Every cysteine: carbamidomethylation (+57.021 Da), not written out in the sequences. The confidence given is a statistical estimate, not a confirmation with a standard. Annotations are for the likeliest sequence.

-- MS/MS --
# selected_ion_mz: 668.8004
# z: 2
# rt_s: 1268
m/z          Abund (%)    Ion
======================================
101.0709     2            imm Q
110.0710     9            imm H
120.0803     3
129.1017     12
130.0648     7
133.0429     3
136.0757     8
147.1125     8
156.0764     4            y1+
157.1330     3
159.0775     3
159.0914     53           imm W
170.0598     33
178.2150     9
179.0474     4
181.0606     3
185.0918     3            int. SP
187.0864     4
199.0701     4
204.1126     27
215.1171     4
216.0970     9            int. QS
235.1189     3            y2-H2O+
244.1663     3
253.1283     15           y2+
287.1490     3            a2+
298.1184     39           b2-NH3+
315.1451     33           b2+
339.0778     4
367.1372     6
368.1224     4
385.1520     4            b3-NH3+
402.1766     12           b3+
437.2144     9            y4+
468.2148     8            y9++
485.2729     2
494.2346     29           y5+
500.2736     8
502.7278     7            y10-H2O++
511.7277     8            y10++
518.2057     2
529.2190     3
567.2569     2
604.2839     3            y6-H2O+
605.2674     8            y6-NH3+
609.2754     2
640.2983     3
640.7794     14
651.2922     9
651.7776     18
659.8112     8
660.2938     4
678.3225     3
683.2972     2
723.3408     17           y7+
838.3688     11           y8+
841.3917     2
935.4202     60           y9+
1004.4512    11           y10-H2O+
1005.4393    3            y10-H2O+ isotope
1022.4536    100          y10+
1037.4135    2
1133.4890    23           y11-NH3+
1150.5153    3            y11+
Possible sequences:
1. WQSPDTQGPSPH - 99%
PTMs: none; Formula: C58H81N17O20; Backbone bonds with an ion: 9 of 11; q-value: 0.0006; Measured neutral mass: 1335.586 Da; Residues the ladder does not order: T6-Q7, P9-S10

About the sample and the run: Conditions of this sample: run type: standard; material: synthetic tryptic peptide pool. For these measurements the instrument was Orbitrap Fusion ETD and fragmentation was done by HCD. Origin: chemical peptide synthesis.